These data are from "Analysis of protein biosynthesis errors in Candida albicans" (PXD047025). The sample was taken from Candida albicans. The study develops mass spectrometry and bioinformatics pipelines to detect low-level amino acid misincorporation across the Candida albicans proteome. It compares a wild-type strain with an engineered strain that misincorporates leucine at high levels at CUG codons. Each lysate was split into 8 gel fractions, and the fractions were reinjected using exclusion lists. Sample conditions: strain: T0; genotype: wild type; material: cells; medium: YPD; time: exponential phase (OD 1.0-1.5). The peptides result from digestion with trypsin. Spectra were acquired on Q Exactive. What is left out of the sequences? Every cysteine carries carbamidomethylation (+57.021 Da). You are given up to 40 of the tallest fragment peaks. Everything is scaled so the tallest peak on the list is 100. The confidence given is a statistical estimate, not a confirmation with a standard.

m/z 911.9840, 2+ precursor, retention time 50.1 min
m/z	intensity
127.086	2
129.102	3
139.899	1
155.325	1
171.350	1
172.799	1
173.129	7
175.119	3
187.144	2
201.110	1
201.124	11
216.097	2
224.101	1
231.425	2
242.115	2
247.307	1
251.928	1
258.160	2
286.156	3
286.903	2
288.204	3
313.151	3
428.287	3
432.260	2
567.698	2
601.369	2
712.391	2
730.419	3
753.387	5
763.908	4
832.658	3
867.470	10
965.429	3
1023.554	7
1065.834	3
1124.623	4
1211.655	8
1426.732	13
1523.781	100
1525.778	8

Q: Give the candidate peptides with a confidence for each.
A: SIVPSGASTGVHEALELR
Confidence in the match: 99%
Other contenders: none

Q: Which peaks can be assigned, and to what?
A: 173.129 is a2, 175.119 is y1, 201.124 is b2, 216.097 is int SGA, 242.115 is int PSG, 288.204 is y2, 313.151 is int PSGA, 601.369 is y5, 712.391 is y6-H2O, 730.419 is y6, 753.387 is y15-H2O^2+, 867.470 is y7, 1023.554 is y9, 1124.623 is y10, 1211.655 is y11, 1426.732 is y14, 1523.781 is y15

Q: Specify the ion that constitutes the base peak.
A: m/z 1523.781 is y15: the last 15 residues (PSGASTGVHEALELR), charge 1+.